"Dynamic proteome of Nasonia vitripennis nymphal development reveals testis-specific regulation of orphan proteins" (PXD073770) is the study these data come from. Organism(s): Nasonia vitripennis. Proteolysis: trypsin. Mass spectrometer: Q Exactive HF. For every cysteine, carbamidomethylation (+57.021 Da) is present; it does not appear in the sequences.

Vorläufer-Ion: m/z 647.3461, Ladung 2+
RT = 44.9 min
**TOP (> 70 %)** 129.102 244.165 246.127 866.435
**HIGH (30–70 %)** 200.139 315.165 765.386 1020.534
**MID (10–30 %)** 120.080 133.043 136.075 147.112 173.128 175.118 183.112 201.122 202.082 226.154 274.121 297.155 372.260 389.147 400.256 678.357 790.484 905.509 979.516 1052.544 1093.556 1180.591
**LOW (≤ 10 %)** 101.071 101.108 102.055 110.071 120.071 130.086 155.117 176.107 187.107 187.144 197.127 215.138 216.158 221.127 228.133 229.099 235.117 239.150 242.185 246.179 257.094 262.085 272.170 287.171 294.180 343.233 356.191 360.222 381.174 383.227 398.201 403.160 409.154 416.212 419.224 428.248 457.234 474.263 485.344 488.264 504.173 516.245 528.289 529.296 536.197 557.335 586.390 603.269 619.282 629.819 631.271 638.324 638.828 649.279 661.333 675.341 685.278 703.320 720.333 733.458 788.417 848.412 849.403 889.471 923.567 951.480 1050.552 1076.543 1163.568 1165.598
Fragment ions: y1 +K 147.112; y2 +V 246.179; y3 +N 360.222; y4 +N 474.263; y6 +GF 678.357; y7 +S 765.386; y8 +T 866.435; y9 +I 979.516; y10 +N 1093.556; y11 +S 1180.591; b2 +IS 201.122; b3 +N 315.165; b4 +I 428.248; b5 +T 529.296; y1-H2O 129.102; y1-NH3 130.086; y4-NH3 457.234; y6-NH3 661.333; y8-NH3 849.403; y11-NH3 1163.568; b2-H2O 183.112; b3-H2O 297.155; a2 173.128; a3 287.171; a4 400.256; precursor-NH3 2+ 638.828; int. SNIT 416.212; immonium K 101.108; immonium F 120.080
Call: ISNITSGFNNVK 99%
Chemical formula: C56H92N16O19; Theoretical neutral mass: 1292.6725 Da; Intensity explained: 44%; Species: Nasonia vitripennis; Observed mass: 1292.678 Da; Order not shown by the fragments: G7-F8